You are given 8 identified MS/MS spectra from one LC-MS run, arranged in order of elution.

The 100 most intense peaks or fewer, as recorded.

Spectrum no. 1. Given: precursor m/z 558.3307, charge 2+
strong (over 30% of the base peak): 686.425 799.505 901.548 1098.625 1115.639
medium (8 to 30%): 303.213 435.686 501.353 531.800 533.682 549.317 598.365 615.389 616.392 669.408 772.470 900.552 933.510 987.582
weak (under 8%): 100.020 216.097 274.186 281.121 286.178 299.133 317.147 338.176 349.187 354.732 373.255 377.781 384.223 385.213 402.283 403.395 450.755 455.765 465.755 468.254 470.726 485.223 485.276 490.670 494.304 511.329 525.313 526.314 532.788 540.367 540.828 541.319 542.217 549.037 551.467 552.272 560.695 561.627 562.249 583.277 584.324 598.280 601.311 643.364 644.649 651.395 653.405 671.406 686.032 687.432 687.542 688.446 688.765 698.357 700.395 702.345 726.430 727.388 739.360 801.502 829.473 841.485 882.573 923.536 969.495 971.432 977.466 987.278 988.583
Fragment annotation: 216.097 b(2), 299.133 b(3)-18, 303.213 y(2), 317.147 b(3), 384.223 int. ANVV, 402.283 y(3), 485.276 b(9)^2, 494.304 y(9)^2, 501.353 y(4), 549.317 parent-18^2, 598.280 b(6)-17, 598.365 y(5)-17, 615.389 y(5), 616.392 y(5) isotope, 669.408 y(6)-17, 686.425 y(6), 687.432 y(6) isotope, 799.505 y(7), 900.552 y(8), 987.582 y(9), 988.583 y(9) isotope
Call: QSTIANVVRK
P(correct): 99%
Elemental formula: C47H86N16O15; Theoretical neutral mass: 1114.6459 Da; Share of listed intensity explained: 39%; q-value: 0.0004

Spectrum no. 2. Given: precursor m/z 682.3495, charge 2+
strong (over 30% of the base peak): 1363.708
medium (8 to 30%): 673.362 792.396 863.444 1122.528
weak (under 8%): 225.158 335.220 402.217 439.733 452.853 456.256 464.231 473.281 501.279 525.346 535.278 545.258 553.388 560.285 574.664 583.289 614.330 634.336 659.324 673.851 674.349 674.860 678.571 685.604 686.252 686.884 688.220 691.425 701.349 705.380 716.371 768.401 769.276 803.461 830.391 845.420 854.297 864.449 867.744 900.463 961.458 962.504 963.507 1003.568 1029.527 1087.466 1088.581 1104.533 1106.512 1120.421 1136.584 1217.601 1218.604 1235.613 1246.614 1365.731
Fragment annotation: 225.158 b(2)-17, 402.217 b(3), 464.231 y(4), 501.279 b(4), 535.278 y(5), 673.362 parent-18^2, 673.851 parent-17^2, 674.349 parent-17^2 isotope, 705.380 y(7), 716.371 b(7), 792.396 y(8), 845.420 y(9)-18, 863.444 y(9), 864.449 y(9) isotope, 962.504 y(10), 963.507 y(10) isotope, 1029.527 b(10), 1104.533 y(11)-18, 1122.528 y(11), 1217.601 b(12), 1218.604 b(12) isotope, 1235.613 y(12), 1363.708 parent
Call: KLC[Carbamidomethyl]VASGIAESTK
P(correct): 90%
Elemental formula: C57H102N16O20S; Theoretical neutral mass: 1362.7177 Da; Share of listed intensity explained: 74%; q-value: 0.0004

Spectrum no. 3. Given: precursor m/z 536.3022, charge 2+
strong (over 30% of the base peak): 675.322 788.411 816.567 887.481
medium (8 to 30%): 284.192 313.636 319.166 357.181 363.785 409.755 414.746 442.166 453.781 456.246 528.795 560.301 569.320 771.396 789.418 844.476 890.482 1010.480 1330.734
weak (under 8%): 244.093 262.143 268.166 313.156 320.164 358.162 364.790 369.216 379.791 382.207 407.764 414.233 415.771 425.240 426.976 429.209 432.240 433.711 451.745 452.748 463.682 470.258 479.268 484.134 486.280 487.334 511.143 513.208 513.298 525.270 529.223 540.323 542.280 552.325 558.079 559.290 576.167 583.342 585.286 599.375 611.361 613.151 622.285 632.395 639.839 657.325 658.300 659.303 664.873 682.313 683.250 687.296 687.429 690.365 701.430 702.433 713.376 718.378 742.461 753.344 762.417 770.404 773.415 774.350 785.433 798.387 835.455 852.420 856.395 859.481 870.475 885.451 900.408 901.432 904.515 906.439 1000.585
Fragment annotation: 284.192 b(3), 319.166 y(3), 414.233 y(4)-18, 432.240 y(4), 456.246 int. VLDQ, 470.258 int. LDQI, 542.280 y(5)-18, 560.301 y(5), 657.325 y(6)-18, 658.300 y(6)-17, 659.303 y(6)-17 isotope, 675.322 y(6), 770.404 y(7)-18, 771.396 y(7)-17, 788.411 y(7), 789.418 y(7) isotope, 887.481 y(8), 1000.585 y(9)
Call: ALVLDQIDGK
P(correct): 99%
Elemental formula: C47H82N12O16; Theoretical neutral mass: 1070.5972 Da; Share of listed intensity explained: 40%; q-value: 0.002

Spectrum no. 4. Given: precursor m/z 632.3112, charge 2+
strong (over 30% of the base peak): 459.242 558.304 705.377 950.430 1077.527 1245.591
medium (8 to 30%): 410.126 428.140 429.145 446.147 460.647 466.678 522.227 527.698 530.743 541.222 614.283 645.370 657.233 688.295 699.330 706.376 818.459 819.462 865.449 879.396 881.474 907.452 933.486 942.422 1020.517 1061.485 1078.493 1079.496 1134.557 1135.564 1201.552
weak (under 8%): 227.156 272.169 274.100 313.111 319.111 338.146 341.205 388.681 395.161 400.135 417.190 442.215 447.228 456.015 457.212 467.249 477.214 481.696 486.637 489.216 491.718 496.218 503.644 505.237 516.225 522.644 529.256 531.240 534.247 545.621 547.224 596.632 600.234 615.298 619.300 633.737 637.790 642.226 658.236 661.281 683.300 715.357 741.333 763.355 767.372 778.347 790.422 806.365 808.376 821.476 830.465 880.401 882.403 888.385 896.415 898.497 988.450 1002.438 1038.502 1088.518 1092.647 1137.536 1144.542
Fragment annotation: 313.111 b(4)-18, 428.140 b(5)-18, 429.145 b(5)-18 isotope, 442.215 y(3)-17, 446.147 b(5), 459.242 y(3), 467.249 y(7)^2, 541.222 b(6)-18, 558.304 y(4), 705.377 y(5), 706.376 y(5) isotope, 818.459 y(6), 819.462 y(6) isotope, 933.486 y(7), 942.422 b(9), 1020.517 y(8), 1077.527 y(9), 1134.557 y(10), 1135.564 y(10) isotope
Call: EGGSDLFVHFR
P(correct): 99%
Elemental formula: C57H82N16O17; Theoretical neutral mass: 1262.6044 Da; Share of listed intensity explained: 36%; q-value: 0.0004

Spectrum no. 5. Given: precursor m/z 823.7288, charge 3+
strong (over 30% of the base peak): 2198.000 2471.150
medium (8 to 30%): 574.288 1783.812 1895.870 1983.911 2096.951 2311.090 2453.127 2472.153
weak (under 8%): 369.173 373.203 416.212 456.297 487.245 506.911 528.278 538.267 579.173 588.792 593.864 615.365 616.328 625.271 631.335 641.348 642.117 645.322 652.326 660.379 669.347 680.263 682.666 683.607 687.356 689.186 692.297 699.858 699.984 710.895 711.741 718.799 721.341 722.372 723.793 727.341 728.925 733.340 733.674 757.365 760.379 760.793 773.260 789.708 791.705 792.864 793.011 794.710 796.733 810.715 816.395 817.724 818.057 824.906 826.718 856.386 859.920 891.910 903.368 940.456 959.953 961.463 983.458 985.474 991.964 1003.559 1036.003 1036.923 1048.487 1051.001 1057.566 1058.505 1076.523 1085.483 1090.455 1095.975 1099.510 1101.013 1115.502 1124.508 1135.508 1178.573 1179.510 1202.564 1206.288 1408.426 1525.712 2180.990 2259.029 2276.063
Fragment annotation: 373.203 b(4), 416.212 int. SITN, 487.245 b(5), 574.288 b(6), 669.347 b(7)-18, 687.356 b(7), 733.340 y(20)^3, 733.674 y(20)^3 isotope, 817.724 parent-18^3, 818.057 parent-17^3, 856.386 y(15)^2, 891.910 y(16)^2, 983.458 y(18)-17^2, 991.964 y(18)^2, 1099.510 y(20)^2, 1178.573 y(10), 1525.712 y(13), 1895.870 y(17), 2096.951 y(19), 2180.990 b(20), 2198.000 y(20), 2311.090 y(21)
Call: ASITNSIAEGEAM[Oxidation]QFPVM[Oxidation]RDAAK
P(correct): 90%
Elemental formula: C103H169N29O37S2; Theoretical neutral mass: 2468.1676 Da; Share of listed intensity explained: 35%; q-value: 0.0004

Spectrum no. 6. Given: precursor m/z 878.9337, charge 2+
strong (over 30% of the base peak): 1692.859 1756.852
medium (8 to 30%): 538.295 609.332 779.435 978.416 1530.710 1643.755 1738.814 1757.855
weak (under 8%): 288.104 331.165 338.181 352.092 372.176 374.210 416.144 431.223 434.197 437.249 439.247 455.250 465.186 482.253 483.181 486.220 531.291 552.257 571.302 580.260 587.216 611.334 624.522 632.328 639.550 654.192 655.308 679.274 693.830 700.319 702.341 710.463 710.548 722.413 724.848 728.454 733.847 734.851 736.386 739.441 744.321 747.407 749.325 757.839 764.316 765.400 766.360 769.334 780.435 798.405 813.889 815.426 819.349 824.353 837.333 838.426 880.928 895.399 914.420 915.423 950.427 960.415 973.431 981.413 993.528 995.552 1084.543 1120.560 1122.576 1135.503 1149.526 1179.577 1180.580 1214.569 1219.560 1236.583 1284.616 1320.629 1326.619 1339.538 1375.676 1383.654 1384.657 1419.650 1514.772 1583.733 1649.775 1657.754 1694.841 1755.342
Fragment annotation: 338.181 y(2), 374.210 b(3), 431.223 b(4), 437.249 y(3), 538.295 y(4), 609.332 y(5), 655.308 y(12)-17^2, 722.413 y(6), 764.316 b(7), 779.435 y(7), 780.435 y(7) isotope, 813.889 y(15)-17^2, 914.420 b(9)-64, 915.423 b(9)-64 isotope, 950.427 a(9), 960.415 b(9)-18, 978.416 b(9), 993.528 y(9), 1122.576 y(10), 1179.577 y(11), 1180.580 y(11) isotope, 1219.560 b(12), 1320.629 b(13), 1326.619 y(12), 1383.654 y(13), 1384.657 y(13) isotope, 1419.650 b(14), 1530.710 y(14), 1643.755 y(15), 1756.852 parent, 1757.855 parent isotope
Call: LLM[Oxidation]GM[Oxidation]GEDVGLATVYR
P(correct): 99%
Elemental formula: C75H125N19O25S2; Theoretical neutral mass: 1755.8535 Da; Share of listed intensity explained: 55%; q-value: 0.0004

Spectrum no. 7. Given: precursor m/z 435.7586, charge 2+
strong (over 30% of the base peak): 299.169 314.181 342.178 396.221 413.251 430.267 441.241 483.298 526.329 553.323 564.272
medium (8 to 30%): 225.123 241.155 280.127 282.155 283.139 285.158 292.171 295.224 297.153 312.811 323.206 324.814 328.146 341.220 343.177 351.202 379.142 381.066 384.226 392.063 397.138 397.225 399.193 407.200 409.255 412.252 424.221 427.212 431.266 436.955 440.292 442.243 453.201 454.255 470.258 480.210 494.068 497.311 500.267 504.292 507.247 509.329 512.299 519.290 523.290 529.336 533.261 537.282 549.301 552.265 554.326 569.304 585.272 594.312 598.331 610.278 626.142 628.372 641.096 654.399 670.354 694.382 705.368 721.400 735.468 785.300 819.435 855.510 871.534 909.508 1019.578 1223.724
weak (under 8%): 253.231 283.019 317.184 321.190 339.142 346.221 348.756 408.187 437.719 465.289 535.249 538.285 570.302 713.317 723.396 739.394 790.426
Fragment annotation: 314.181 a(4), 317.184 y(3), 342.178 b(4), 413.251 a(5), 424.221 b(5)-17, 430.267 y(4), 431.266 y(4) isotope, 441.241 b(5), 442.243 b(5) isotope, 529.336 y(5), 721.400 b(8)-18
Call: GGNIVIQGL
P(correct): 90%
Elemental formula: C38H67N11O12; Theoretical neutral mass: 869.4971 Da; Share of listed intensity explained: 22%; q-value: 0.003

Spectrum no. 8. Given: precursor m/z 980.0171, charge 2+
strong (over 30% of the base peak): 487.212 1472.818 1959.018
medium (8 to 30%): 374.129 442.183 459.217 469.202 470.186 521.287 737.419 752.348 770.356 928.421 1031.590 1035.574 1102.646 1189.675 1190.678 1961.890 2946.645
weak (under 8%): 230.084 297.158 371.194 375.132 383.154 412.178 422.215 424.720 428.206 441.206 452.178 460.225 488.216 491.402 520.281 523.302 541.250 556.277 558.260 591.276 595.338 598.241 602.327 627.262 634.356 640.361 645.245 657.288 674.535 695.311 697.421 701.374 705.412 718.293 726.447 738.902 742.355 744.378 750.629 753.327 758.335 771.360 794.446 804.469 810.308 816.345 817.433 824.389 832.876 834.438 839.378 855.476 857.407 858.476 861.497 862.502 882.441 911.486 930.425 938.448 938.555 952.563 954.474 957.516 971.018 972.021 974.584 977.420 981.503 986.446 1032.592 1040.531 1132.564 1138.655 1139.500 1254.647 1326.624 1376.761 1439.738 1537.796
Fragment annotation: 374.129 b(4), 375.132 b(4) isotope, 422.215 y(4), 459.217 a(5), 460.225 a(5) isotope, 469.202 b(5)-18, 470.186 b(5)-17, 487.212 b(5), 488.216 b(5) isotope, 521.287 y(5), 595.338 y(13)^2, 705.412 y(7), 752.348 b(8)-18, 753.327 b(8)-17, 770.356 b(8), 771.360 b(8) isotope, 804.469 y(8), 839.378 b(9)-18, 857.407 b(9), 861.497 y(9), 862.502 y(9) isotope, 928.421 b(10), 971.018 parent-18^2, 974.584 y(10), 1031.590 y(11), 1032.592 y(11) isotope, 1102.646 y(12), 1189.675 y(13), 1190.678 y(13) isotope, 1254.647 b(14), 1472.818 y(16), 1537.796 b(17), 1959.018 parent
Call: GSNDIPSVSAGLGVAIVSTSK
P(correct): 99%
Elemental formula: C83H143N23O31; Theoretical neutral mass: 1958.0320 Da; Share of listed intensity explained: 64%; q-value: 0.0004

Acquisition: Peptides were produced with trypsin as the protease. Data acquired on timsTOF Pro.